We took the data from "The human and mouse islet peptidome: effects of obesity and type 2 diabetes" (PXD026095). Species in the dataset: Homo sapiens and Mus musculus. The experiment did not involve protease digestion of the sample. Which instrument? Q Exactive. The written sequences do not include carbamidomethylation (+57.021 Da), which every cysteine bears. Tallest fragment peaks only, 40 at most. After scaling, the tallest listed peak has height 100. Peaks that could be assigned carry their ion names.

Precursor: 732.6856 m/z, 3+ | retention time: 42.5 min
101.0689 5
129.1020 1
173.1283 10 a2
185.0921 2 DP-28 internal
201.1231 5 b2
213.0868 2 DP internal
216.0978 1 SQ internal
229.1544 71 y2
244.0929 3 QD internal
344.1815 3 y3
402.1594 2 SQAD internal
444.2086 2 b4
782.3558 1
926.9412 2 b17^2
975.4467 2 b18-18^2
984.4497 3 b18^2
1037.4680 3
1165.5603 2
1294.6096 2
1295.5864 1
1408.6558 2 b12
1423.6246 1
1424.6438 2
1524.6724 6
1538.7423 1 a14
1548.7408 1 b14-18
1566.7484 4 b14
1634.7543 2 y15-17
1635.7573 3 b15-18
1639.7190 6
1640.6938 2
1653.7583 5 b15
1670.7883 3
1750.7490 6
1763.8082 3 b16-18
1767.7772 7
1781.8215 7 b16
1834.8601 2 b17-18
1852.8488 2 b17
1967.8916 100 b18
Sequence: SLQDTEEKSRSFSASQADPL
Confidence: 90%
PTMs: none; Chemical formula: C91H146N26O37; Calculated monoisotopic mass: 2195.0342 Da; Error: +0.3 ppm; Bonds covered: 8 of 19; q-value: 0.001; Protein's organism: Homo sapiens; Measured neutral mass: 2195.035 Da